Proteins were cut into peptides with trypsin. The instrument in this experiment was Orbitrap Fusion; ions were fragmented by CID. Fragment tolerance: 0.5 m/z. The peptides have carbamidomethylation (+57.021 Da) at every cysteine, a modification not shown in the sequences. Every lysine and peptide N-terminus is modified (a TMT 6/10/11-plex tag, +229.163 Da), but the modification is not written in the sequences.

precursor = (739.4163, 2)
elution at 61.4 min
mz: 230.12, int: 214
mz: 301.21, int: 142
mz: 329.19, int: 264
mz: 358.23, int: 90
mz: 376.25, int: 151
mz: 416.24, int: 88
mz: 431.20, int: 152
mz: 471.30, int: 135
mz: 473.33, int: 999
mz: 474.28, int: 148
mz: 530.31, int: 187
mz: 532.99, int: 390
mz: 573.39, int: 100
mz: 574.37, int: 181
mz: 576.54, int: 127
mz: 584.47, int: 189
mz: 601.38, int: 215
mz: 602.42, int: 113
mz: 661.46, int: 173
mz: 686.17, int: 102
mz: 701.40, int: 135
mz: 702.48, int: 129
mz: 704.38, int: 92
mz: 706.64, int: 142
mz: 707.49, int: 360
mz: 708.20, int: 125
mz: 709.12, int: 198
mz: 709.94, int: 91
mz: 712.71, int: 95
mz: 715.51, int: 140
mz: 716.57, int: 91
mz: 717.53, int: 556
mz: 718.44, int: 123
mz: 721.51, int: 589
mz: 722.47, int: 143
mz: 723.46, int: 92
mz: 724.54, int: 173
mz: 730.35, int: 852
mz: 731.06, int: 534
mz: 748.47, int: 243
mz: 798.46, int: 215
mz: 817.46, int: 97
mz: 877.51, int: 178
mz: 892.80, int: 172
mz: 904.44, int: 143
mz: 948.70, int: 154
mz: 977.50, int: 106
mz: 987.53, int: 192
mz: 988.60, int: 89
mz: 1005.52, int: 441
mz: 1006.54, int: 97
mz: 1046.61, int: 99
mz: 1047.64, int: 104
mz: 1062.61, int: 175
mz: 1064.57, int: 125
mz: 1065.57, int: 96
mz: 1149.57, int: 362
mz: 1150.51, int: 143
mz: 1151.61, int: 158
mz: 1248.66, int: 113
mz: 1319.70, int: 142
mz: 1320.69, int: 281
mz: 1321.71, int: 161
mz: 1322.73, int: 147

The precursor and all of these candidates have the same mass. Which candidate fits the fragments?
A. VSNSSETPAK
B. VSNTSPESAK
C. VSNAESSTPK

C fits best. Compare the matched b and y ions: 10 for A, 9 for B and 17 for C.

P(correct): 99%
Fragment annotation: 301.21 (a1); 329.19 (b1); 358.23 (y1-18); 376.25 (y1); 416.24 (b2); 473.33 (y2); 474.28 (y2 isotope); 530.31 (b3); 573.39 (a4); 574.37 (y3); 601.38 (b4); 602.42 (b4 isotope); 661.46 (y4); 748.47 (y5); 817.46 (b6); 877.51 (y6); 904.44 (b7); 977.50 (a8); 987.53 (b8-18); 988.60 (b8-18 isotope); 1005.52 (b8); 1006.54 (b8 isotope); 1062.61 (y8); 1149.57 (y9); 1150.51 (y9 isotope)